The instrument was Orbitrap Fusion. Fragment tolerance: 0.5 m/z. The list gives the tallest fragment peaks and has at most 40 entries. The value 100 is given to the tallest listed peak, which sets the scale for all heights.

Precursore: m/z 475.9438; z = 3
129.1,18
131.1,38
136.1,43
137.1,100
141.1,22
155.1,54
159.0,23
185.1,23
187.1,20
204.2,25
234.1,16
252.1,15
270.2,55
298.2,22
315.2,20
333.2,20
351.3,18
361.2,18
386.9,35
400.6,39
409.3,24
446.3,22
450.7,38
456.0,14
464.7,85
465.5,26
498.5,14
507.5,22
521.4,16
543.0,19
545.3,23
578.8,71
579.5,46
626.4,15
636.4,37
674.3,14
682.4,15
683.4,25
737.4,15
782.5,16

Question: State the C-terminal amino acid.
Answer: Lysine [K].

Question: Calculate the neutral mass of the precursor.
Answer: 1424.810 Da. Working: subtract the proton mass 1.00728 from the m/z, then multiply by 3.

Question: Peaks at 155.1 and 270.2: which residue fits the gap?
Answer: The interval measures 115.1 and matches aspartate (D), residue mass 115.0.

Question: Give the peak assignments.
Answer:
- y1, 155.1
- y2, 270.2
- y7, 782.5
- b2, 333.2
- b6++, 351.3
- b7++, 400.6
- b8++, 464.7
- b9++, 521.4
- b10++, 578.8
- b11++, 636.4
- y1-H2O, 137.1
- y2-H2O, 252.1
- b2-H2O, 315.2
- b6-H2O, 683.4
- b8-H2O++, 456.0
- y5 or b5-H2O, 626.4

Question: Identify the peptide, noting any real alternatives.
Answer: R[+10.0083]R[+10.0083]PTLGVQLDDK[+8.0142]
Match probability: 0.99

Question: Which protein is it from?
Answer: THO complex subunit 5 (THOC5, Q13769), residues 325 to 336.